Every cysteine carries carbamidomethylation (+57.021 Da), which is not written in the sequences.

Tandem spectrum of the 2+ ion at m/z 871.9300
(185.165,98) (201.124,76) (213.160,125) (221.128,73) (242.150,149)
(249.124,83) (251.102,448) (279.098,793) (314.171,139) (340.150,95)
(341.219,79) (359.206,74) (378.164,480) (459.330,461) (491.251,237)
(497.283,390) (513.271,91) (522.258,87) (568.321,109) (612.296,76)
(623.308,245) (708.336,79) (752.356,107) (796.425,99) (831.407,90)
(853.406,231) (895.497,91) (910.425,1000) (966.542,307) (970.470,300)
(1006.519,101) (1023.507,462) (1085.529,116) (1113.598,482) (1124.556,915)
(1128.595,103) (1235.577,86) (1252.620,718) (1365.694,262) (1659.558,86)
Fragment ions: 359.206 (y3), 522.258 (y4), 623.308 (y5), 752.356 (y6), 853.406 (y7), 910.425 (y8), 1023.507 (y9), 1124.556 (y10), 1252.620 (y11), 1365.694 (y12), 279.098 (b2), 378.164 (b3), 491.251 (b4), 1235.577 (y11-NH3), 251.102 (a2), 185.165 (internal VL-CO), 213.160 (internal VL), 242.150 (internal LQ), 341.219 (internal VLQ)
ID: N(deam)YVLQTLGTETYRPS (confident, 99%)
Theoretical neutral mass: 1741.8523 Da
Mass error: -3.9 ppm
Matched intensity: 66%
Cleavages seen: 11 of 14
Species: Homo sapiens
Neutral mass: 1741.845 Da
Residues the ladder does not order: N1-Y2, R13-S15

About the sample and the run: The specimen is from Homo sapiens. Experimental condition: strain: U2OS; material: whole cell lysate; method: SILAC (light vs heavy arginine), Q Exactive Top10 DDA. Fragmentation method: HCD.